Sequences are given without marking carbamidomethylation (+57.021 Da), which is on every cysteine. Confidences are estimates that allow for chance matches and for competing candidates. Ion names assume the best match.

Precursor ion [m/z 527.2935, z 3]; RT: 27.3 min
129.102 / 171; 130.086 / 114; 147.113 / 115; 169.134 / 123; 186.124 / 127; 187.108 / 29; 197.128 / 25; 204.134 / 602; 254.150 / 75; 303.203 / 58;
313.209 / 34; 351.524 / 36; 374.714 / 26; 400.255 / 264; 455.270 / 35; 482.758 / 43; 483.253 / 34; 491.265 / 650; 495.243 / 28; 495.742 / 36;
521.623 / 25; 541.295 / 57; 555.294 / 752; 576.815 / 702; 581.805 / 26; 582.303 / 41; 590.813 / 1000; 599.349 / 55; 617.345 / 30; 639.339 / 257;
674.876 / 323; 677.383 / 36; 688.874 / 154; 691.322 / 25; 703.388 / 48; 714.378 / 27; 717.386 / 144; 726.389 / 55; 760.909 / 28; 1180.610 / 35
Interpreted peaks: y1 +K at 147.113, y2 +G at 204.134, y3 +V at 303.203, y4 +P at 400.255, y7 +AGA at 599.349, y8 +D at 714.378, b2 +RR at 313.209, b10^2 at 491.265, b12^2 +AG at 555.294, b13 +A at 1180.610, b13^2 at 590.813, b14^2 +P at 639.339, b15^2 +V at 688.874, b16^2 +G at 717.386, y1-H2O at 129.102, y1-NH3 at 130.086, y2-H2O at 186.124, y2-NH3 at 187.108, b7-NH3 at 677.383, b8-NH3^2 at 374.714, b13-H2O^2 at 581.805, b13-NH3^2 at 582.303, parent-NH3^3 at 521.623, int. PV-CO at 169.134, int. PV at 197.128, int. PVG at 254.150
Candidate peptides:
  RRPAVGGATDAGAPVGK (99%)
Modifications: none
Elemental formula: C66H114N24O21
Error: -0.2 ppm
Share of listed intensity explained: 77%
Bond coverage: 8 of 16
Measured neutral mass: 1578.859 Da
Residues the ladder does not order: P3-T9, A11-G12

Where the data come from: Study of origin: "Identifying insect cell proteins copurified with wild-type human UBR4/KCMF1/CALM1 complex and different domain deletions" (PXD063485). The sample material stems from Trichoplusia ni. Experimental condition: strain: High Five cells; material: purified recombinant human UBR4/KCMF1/CALM1 complex with copurified insect proteins; extract: HisTrap affinity and size-exclusion purification. Peptides were generated by digestion with trypsin. Fragment spectra were generated by HCD and measured on Orbitrap Exploris 480.